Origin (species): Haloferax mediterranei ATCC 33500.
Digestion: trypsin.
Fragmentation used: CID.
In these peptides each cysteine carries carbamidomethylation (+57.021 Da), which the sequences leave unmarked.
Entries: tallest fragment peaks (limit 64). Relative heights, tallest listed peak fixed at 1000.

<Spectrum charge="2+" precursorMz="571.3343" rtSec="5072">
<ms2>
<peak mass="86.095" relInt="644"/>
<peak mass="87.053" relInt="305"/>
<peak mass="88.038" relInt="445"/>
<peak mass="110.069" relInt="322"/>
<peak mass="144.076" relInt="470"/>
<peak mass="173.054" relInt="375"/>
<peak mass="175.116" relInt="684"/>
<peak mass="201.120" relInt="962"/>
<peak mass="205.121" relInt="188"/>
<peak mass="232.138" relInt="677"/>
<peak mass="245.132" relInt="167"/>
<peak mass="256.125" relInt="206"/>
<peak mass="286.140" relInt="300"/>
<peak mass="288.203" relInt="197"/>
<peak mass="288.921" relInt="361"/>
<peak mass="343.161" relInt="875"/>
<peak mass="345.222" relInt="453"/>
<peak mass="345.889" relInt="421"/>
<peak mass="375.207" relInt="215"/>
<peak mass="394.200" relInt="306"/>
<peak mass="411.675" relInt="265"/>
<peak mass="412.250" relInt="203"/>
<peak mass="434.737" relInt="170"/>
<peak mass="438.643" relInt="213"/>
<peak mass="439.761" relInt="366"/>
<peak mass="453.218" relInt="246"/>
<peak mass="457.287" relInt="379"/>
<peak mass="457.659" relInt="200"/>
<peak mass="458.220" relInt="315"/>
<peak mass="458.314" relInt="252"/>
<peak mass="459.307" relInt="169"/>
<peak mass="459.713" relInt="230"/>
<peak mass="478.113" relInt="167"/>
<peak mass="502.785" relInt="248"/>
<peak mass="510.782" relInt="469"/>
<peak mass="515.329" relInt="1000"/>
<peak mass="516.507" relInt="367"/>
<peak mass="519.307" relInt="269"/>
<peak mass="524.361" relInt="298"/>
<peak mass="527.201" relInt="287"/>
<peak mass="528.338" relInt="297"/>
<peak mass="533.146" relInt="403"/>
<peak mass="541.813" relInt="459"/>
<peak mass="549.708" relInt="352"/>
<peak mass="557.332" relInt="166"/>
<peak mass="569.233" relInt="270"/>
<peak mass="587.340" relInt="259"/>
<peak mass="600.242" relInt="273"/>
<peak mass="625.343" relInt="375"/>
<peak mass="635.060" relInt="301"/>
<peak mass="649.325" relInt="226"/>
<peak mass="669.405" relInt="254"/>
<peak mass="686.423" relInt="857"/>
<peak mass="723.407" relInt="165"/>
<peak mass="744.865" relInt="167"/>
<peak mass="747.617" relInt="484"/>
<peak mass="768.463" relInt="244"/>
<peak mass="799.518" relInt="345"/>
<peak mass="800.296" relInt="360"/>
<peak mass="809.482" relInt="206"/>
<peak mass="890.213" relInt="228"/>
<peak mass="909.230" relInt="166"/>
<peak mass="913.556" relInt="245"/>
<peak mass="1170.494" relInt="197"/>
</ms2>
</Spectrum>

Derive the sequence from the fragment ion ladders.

Precursor m/z = 571.3343, charge = 2+, neutral mass = 1140.654 Da.

y ions read from the C-terminal end; the starting point is water plus a proton (19.018):
y1 175.116: +156.098 = R
y2 232.138: +57.022 = G
y3 345.222: +113.084 = L/I
y4 458.314: +113.092 = L/I
y5 515.329: +57.015 = G
y6 686.423: +171.094 = K(+43.01)
y7 799.518: +113.095 = L/I
y8 913.556: +114.038 = N
Interval from the last y ion to the full peptide (MH+): 228.11 = a gap, perhaps D + L/I, or E + V, or M + P, or N + N

Combined: <228.11>NLK[+43.0058]GLLGR. These steps give only the mass of each gap. Read L as L or I.

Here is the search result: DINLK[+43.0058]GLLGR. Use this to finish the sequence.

The gap of 228.11 is DI, calculated 228.111.
Calculated mass 1140.662 Da; observed 1140.654 Da.

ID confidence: high, 90%
What each peak is: y1 +R = 175.116 | y2 +G = 232.138 | y3 +L = 345.222 | y4 +L = 458.314 | y5 +G = 515.329 | y6 +K[+43.0058] = 686.423 | y7 +L = 799.518 | y8 +N = 913.556 | y8(2+) = 457.287 | b3 +DIN = 343.161 | y6-17 = 669.405 | a1 = 88.038 | a2 = 201.120 | immonium L/I = 86.095